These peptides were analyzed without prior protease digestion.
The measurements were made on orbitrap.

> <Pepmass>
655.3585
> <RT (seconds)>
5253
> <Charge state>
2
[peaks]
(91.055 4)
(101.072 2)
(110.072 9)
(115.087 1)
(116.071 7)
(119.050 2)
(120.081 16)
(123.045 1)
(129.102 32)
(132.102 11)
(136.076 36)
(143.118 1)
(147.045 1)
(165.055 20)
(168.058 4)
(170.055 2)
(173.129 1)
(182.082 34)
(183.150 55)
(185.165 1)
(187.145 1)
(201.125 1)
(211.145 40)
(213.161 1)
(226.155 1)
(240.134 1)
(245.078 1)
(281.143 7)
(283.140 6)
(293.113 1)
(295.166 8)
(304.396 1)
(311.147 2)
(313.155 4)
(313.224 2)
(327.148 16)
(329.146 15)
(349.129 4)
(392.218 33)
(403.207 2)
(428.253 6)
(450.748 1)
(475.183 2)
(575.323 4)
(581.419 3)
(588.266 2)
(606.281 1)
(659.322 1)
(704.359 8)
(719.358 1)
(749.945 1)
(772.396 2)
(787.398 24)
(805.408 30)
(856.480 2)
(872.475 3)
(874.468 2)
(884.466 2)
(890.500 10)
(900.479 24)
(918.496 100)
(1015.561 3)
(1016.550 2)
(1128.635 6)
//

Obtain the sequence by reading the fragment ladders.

Converting the precursor at m/z 655.3585 (2+) to neutral mass gives 1308.702 Da.

y-ion series, C-terminus onward, starting at 19.018 (water plus a proton):
y1 182.082: +163.064 = Y
y2 295.166: +113.084 = L/I
y3 392.218: +97.052 = P
Taking the last y ion from MH+ leaves 917.49 = a gap, left open

b series, N-terminal end first, starting from the mass of a proton (1.007):
b? 313.224: +312.217 = a gap consistent with R + R
b? 428.253: +115.029 = D
b? 575.323: +147.070 = F
b? 704.359: +129.036 = E
b? 805.408: +101.049 = T
b? 918.496: +113.088 = L/I
b? 1015.561: +97.065 = P
b? 1128.635: +113.074 = L/I
Delta mass, final b ion to full peptide (MH+ minus water): 163.06 = Y

Sequence with mass gaps: {312.217}DFETLPLY. Mass does not tell L from I, so L stands for either.

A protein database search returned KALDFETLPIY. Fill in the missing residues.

312.217 = KAL (calculated 312.216)
Peptide mass: 1308.697 Da (calculated).

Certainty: 99%
Ions assigned:
mz,ion
120.081,immonium F
136.076,immonium Y
182.082,y1
183.150,internal LP-CO
211.145,internal LP
295.166,y2
313.224,b3
392.218,y3
403.207,b7^2
428.253,b4
450.748,b8-H2O^2
575.323,b5
704.359,b6
787.398,b7-H2O
805.408,b7
890.500,a8
900.479,b8-H2O
918.496,b8
1015.561,b9
1128.635,b10